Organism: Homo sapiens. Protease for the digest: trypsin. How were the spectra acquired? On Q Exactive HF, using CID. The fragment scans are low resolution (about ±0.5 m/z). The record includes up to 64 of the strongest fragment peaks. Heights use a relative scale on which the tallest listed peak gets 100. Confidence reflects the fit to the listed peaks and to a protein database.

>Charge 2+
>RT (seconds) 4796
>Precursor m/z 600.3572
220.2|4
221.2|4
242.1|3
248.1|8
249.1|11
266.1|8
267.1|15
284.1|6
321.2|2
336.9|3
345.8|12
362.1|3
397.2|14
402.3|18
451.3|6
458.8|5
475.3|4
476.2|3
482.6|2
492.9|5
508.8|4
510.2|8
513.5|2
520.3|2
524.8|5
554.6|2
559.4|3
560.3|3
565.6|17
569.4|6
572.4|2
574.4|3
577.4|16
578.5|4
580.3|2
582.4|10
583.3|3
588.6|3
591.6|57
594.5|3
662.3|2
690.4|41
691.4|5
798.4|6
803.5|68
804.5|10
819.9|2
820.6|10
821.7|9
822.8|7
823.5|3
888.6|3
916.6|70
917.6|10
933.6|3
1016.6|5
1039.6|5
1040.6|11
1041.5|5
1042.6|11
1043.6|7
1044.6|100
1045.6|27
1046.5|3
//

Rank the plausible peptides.
(tmtpro)-GNTLLLQH 0.99

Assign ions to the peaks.
266.1 is y2-H2O; 267.1 is y2-NH3; 284.1 is y2; 397.2 is y3; 510.2 is y4; 559.4 is b3-H2O; 560.3 is b3-NH3; 577.4 is b3; 578.5 is b3 iso1; 591.6 is prec-H2O^2; 690.4 is b4; 691.4 is b4 iso1; 803.5 is b5; 804.5 is b5 iso1; 888.6 is a6; 916.6 is b6; 917.6 is b6 iso1; 1016.6 is a7; 1044.6 is b7; 1045.6 is b7 iso1

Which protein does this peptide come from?
Ubiquitin-conjugating enzyme E2 Q1 (UBE2Q1, Q7Z7E8), residues 141 to 148.

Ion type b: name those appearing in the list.
b3, b4, b5, b6 and b7.

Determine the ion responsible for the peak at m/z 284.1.
At m/z 284.1: y2, corresponding to the last 2 residues (QH), charge 1+.

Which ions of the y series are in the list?
y2, y3 and y4.